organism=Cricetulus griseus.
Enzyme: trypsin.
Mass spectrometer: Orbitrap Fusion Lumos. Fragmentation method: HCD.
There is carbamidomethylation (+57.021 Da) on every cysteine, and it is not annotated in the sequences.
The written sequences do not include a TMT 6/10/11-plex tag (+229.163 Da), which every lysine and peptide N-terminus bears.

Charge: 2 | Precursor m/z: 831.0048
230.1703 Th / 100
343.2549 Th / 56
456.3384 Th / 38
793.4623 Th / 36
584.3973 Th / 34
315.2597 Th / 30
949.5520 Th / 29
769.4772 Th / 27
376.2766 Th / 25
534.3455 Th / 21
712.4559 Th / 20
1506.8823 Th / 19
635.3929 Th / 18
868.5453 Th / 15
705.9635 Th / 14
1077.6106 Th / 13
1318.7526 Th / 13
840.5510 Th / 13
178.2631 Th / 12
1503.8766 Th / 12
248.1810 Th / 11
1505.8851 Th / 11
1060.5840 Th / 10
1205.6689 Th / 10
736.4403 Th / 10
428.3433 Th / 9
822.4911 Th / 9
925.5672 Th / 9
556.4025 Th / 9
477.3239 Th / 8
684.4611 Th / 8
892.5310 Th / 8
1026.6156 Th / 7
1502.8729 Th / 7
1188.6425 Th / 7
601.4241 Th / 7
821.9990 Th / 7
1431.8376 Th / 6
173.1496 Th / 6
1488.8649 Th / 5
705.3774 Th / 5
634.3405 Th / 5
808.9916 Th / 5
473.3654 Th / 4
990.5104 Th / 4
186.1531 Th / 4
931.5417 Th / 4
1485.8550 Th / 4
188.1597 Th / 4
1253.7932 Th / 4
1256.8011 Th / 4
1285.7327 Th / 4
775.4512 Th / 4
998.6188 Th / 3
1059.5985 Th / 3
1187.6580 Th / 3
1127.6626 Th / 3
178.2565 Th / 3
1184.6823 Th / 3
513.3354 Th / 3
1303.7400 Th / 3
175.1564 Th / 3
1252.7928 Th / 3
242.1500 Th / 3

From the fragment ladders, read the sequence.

The precursor has m/z 831.0048 and charge 2+, which gives a neutral mass of 1659.995 Da.

y series from the C-terminal end, starting value H2O + H+ (19.018):
y1 376.2766: +357.2588 = K(+229.16)
y2 477.3239: +101.0473 = T
y3 534.3455: +57.0216 = G
y4 635.3929: +101.0474 = T
y5 736.4403: +101.0474 = T
y6 793.4623: +57.0220 = G
y7 892.5310: +99.0687 = V
y8 949.5520: +57.0210 = G
y9 1077.6106: +128.0586 = Q
y10 1205.6689: +128.0583 = Q
y11 1318.7526: +113.0837 = L/I
From: last y ion; to: whole peptide (MH+); difference: 342.25 = L/I with the terminal +229.16

b ions in order from the N-terminus, measured from a proton (1.007):
b1 343.2549: +342.2476 = L/I with the terminal +229.16
b2 456.3384: +113.0835 = L/I
b3 584.3973: +128.0589 = Q
b4 712.4559: +128.0586 = Q
b5 769.4772: +57.0213 = G
b6 868.5453: +99.0681 = V
b7 925.5672: +57.0219 = G
b8 1026.6156: +101.0484 = T
b9 1127.6626: +101.0470 = T
b10 1184.6823: +57.0197 = G
b11 1285.7327: +101.0504 = T
From the final b ion to the full peptide (MH+, water subtracted): 357.26 = K(+229.16)

Spectrum assigned to LLQQGVGTTGTK (calc. 1659.993 Da). The masses do not tell L from I, so that choice is not read from the ladders.

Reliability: very strong
Peak annotations: 230.1703 tag ion; 242.1500 int(LQ); 315.2597 a1; 343.2549 b1; 376.2766 y1; 428.3433 a2; 456.3384 b2; 477.3239 y2; 534.3455 y3; 556.4025 a3; 584.3973 b3; 635.3929 y4; 684.4611 a4; 712.4559 b4; 736.4403 y5; 769.4772 b5; 775.4512 y6-H2O; 793.4623 y6; 821.9990 parent-H2O^2; 822.4911 parent-NH3^2; 840.5510 a6; 868.5453 b6; 892.5310 y7; 925.5672 b7; 931.5417 y8-H2O; 949.5520 y8; 998.6188 a8; 1026.6156 b8; 1059.5985 y9-H2O; 1060.5840 y9-NH3; 1077.6106 y9; 1127.6626 b9; 1184.6823 b10; 1187.6580 y10-H2O; 1188.6425 y10-NH3; 1205.6689 y10; 1285.7327 b11; 1318.7526 y11